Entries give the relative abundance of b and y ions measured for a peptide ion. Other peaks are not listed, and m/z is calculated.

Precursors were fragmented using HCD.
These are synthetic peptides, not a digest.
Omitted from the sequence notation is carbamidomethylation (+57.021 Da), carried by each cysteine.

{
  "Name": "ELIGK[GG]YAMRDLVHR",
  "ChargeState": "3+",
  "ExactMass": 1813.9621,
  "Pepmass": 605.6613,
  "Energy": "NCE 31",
  "data": [[175.119, 8, "y1+"], [243.134, 14, "b2+"], [398.233, 2, "y6++"], [411.246, 2, "y3+"], [463.753, 3, "y7++"], [499.272, 6, "y8++"], [524.330, 3, "y4+"], [580.803, 25, "y9++"], [701.872, 15, "y10++"], [702.869, 4, "b11++"], [730.383, 100, "y11++"], [786.925, 57, "y12++"], [843.467, 2, "y13++"]]
}

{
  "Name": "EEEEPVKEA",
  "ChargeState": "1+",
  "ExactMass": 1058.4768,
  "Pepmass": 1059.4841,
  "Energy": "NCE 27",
  "data": [[259.092, 8, "b2+"], [347.193, 46, "y3+"], [388.135, 6, "b3+"], [517.178, 18, "b4+"], [543.314, 100, "y5+"], [614.230, 9, "b5+"], [672.356, 19, "y6+"], [713.299, 32, "b6+"], [801.399, 16, "y7+"], [841.394, 11, "b7+"], [930.441, 8, "y8+"], [970.436, 66, "b8+"]]
}

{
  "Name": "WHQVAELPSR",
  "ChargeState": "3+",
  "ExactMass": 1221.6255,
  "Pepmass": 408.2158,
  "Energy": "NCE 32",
  "data": [[175.119, 30, "y1+"], [180.106, 18, "y3++"], [236.648, 1, "y4++"], [262.151, 21, "y2+"], [324.146, 25, "b2+"], [359.204, 100, "y3+"], [452.204, 27, "b3+"], [472.288, 18, "y4+"], [551.273, 13, "b4+"], [601.330, 17, "y5+"], [622.310, 11, "b5+"], [672.367, 3, "y6+"], [751.352, 15, "b6+"]]
}

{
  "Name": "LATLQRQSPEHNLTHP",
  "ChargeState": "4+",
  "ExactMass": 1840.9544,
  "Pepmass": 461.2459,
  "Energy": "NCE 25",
  "data": [[116.071, 15, "y1+"], [185.128, 14, "b2+"], [286.176, 1, "b3+"], [359.685, 3, "y6++"], [439.222, 1, "y11+++"], [472.733, 2, "y8++"], [481.908, 5, "y12+++"], [516.249, 1, "y9++"], [519.602, 9, "y13+++"], [553.285, 100, "y14+++"], [576.304, 2, "b15+++"], [576.964, 79, "y15+++"], [581.304, 3, "y5+"], [688.357, 1, "b12++"], [718.363, 1, "y6+"], [722.358, 2, "y12++"], [778.900, 2, "y13++"], [795.423, 1, "b14++"]]
}

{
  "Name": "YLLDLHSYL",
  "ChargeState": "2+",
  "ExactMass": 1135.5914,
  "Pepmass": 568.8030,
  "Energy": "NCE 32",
  "data": [[132.102, 10, "y1+"], [277.155, 76, "b2+"], [295.165, 6, "y2+"], [421.724, 4, "b7++"], [430.729, 2, "y7++"], [505.266, 5, "b4+"], [519.256, 51, "y4+"], [618.350, 2, "b5+"], [632.340, 36, "y5+"], [747.367, 40, "y6+"], [755.409, 2, "b6+"], [842.441, 40, "b7+"], [860.451, 100, "y7+"], [973.535, 26, "y8+"]]
}

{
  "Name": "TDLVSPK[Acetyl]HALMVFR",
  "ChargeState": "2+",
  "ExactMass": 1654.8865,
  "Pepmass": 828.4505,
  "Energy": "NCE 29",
  "data": [[175.119, 15, "y1+"], [217.082, 29, "b2+"], [330.166, 87, "b3+"], [429.234, 7, "b4+"], [516.266, 15, "b5+"], [552.296, 9, "y4+"], [570.821, 71, "y9++"], [614.337, 81, "y10++"], [663.871, 14, "y11++"], [665.380, 19, "y5+"], [720.413, 24, "y12++"], [736.417, 26, "y6+"], [873.476, 37, "y7+"], [991.521, 7, "b9+"], [1043.582, 6, "y8+"], [1140.635, 100, "y9+"], [1227.667, 87, "y10+"], [1326.735, 7, "y11+"]]
}

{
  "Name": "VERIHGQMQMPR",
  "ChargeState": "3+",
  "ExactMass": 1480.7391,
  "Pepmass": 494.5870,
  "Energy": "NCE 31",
  "data": [[175.119, 12, "y1+"], [229.118, 4, "b2+"], [266.139, 2, "y4++"], [272.172, 34, "y2+"], [318.185, 36, "b5++"], [331.659, 4, "y5++"], [346.696, 27, "b6++"], [385.219, 20, "b3+"], [403.212, 41, "y3+"], [410.725, 100, "b7++"], [424.199, 1, "y7++"], [476.245, 15, "b8++"], [492.729, 16, "y8++"], [498.303, 14, "b4+"], [531.271, 66, "y4+"], [540.274, 26, "b9++"], [549.271, 3, "y9++"], [605.795, 4, "b10++"], [627.321, 23, "y10++"], [635.362, 41, "b5+"], [662.311, 90, "y5+"], [691.843, 57, "y11++"], [790.370, 18, "y6+"], [820.442, 16, "b7+"], [847.391, 51, "y7+"], [951.483, 5, "b8+"], [984.450, 1, "y8+"]]
}

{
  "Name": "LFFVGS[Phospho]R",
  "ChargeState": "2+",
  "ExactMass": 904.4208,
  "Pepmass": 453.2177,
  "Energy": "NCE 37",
  "data": [[175.119, 40, "y1+"], [261.160, 100, "b2+"], [399.139, 6, "y3+"], [498.207, 10, "y4+"], [645.276, 15, "y5+"], [792.344, 6, "y6+"]]
}

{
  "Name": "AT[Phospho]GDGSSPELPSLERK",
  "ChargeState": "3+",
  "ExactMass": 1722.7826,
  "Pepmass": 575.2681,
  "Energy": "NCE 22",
  "data": [[253.058, 14, "b2+"], [365.216, 54, "y6++"], [421.758, 14, "y7++"], [425.107, 8, "b4+"], [534.806, 13, "y9++"], [578.322, 16, "y10++"], [621.838, 8, "y11++"], [650.349, 53, "y12++"], [707.862, 29, "y13++"], [729.425, 44, "y6+"], [736.373, 100, "y14++"], [882.288, 9, "b9+"]]
}

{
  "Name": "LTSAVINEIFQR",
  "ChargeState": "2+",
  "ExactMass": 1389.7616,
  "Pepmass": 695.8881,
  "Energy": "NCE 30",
  "data": [[175.119, 10, "y1+"], [215.139, 22, "b2+"], [302.171, 3, "b3+"], [303.178, 7, "y2+"], [373.208, 15, "b4+"], [450.246, 19, "y3+"], [460.253, 2, "y7++"], [472.277, 14, "b5+"], [563.330, 15, "y4+"], [585.361, 1, "b6+"], [692.373, 17, "y5+"], [806.416, 74, "y6+"], [919.500, 100, "y7+"], [1018.568, 40, "y8+"], [1089.605, 17, "y9+"], [1176.637, 47, "y10+"], [1277.685, 6, "y11+"]]
}

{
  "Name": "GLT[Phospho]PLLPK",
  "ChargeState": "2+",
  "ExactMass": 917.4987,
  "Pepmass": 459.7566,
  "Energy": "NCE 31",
  "data": [[147.113, 18, "y1+"], [171.113, 18, "b2+"], [244.166, 100, "y2+"], [284.197, 19, "y5++"], [352.127, 17, "b3+"], [357.250, 27, "y3+"], [470.334, 11, "y4+"], [567.386, 69, "y5+"], [748.400, 4, "y6+"]]
}

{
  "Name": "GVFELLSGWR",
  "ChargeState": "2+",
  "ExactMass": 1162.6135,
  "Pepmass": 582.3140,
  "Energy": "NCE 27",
  "data": [[157.097, 12, "b2+"], [175.119, 8, "y1+"], [304.166, 19, "b3+"], [361.198, 6, "y2+"], [366.214, 2, "y6++"], [418.220, 36, "y3+"], [433.208, 21, "b4+"], [504.269, 23, "y8++"], [505.252, 90, "y4+"], [546.292, 16, "b5+"], [618.336, 100, "y5+"], [659.376, 7, "b6+"], [731.420, 88, "y6+"], [746.408, 3, "b7+"], [860.462, 54, "y7+"], [989.509, 2, "b9+"], [1007.531, 45, "y8+"]]
}

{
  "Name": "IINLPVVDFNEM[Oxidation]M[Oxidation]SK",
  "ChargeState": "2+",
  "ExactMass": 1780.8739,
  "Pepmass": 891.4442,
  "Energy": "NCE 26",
  "data": [[227.175, 14, "b2+"], [341.218, 100, "b3+"], [381.180, 1, "y3+"], [454.302, 17, "b4+"], [528.216, 2, "y4+"], [551.355, 1, "b5+"], [650.424, 2, "b6+"], [657.258, 2, "y5+"], [664.797, 25, "y11++"], [721.339, 5, "y12++"], [749.492, 1, "b7+"], [771.301, 3, "y6+"], [918.370, 4, "y7+"], [1033.396, 9, "y8+"], [1132.465, 7, "y9+"], [1231.533, 3, "y10+"], [1328.586, 53, "y11+"], [1441.670, 2, "y12+"], [1555.713, 3, "y13+"]]
}

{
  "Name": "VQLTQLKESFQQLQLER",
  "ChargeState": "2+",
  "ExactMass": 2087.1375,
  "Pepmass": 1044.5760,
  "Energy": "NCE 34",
  "data": [[175.119, 24, "y1+"], [228.134, 100, "b2+"], [304.162, 9, "y2+"], [341.218, 35, "b3+"], [417.246, 15, "y3+"], [442.266, 16, "b4+"], [545.304, 16, "y4+"], [570.325, 11, "b5+"], [658.388, 13, "y5+"], [683.409, 9, "b6+"], [703.375, 10, "y11++"], [759.917, 5, "y12++"], [786.447, 14, "y6+"], [811.504, 1, "b7+"], [823.947, 3, "y13++"], [874.471, 10, "y14++"], [914.505, 18, "y7+"], [931.013, 8, "y15++"], [940.546, 8, "b8+"], [995.042, 4, "y16++"], [1027.578, 6, "b9+"], [1061.574, 20, "y8+"], [1148.606, 64, "y9+"], [1277.648, 77, "y10+"], [1302.705, 2, "b11+"], [1405.743, 72, "y11+"], [1518.828, 35, "y12+"], [1646.886, 15, "y13+"], [1747.934, 14, "y14+"], [1861.018, 8, "y15+"]]
}